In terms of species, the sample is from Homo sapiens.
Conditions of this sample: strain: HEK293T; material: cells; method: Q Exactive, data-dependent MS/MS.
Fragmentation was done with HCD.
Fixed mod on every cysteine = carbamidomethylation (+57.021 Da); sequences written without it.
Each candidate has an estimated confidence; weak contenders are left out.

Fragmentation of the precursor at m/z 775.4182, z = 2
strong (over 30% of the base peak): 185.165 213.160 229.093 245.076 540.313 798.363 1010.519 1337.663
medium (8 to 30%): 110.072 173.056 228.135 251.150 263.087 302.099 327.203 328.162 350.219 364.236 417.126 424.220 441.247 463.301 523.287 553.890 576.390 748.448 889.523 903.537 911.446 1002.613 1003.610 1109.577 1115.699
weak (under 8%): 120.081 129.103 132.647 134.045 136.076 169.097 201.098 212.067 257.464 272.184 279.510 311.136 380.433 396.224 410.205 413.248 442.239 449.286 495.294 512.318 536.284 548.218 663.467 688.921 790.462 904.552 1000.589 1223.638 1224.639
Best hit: VLNNVVIHLLGDED
Confidence: confident, 99%
Molecular formula: C68H112N18O23; Calculated monoisotopic mass: 1548.8148 Da; Explained intensity: 80%; Protein match: Huntingtin (HTT, P42858); Stretches of unproven order: V1-L2, G11-D12
Peaks accounted for: 110.072 [Imm-H]; 134.045 [y1]; 173.056 [int. GD]; 185.165 [a2]; 201.098 [int. NN-CO]; 213.160 [b2]; 228.135 [int. LN]; 229.093 [int. NN]; 245.076 [y2-H2O]; 251.150 [int. IH]; 263.087 [y2]; 302.099 [int. GDE]; 327.203 [b3]; 328.162 [int. NNV]; 350.219 [int. VIH]; 364.236 [int. IHL]; 413.248 [a4]; 417.126 [y4-H2O]; 424.220 [b4-NH3]; 441.247 [b4]; 449.286 [int. VVIH]; 463.301 [int. VIHL]; 512.318 [a5]; 523.287 [b5-NH3]; 540.313 [b5]; 548.218 [y5]; 798.363 [y7]; 889.523 [b8]; 911.446 [y8]; 1002.613 [b9]; 1010.519 [y9]; 1109.577 [y10]; 1115.699 [b10]; 1223.638 [y11]; 1224.639 [y11 M+1]; 1337.663 [y12]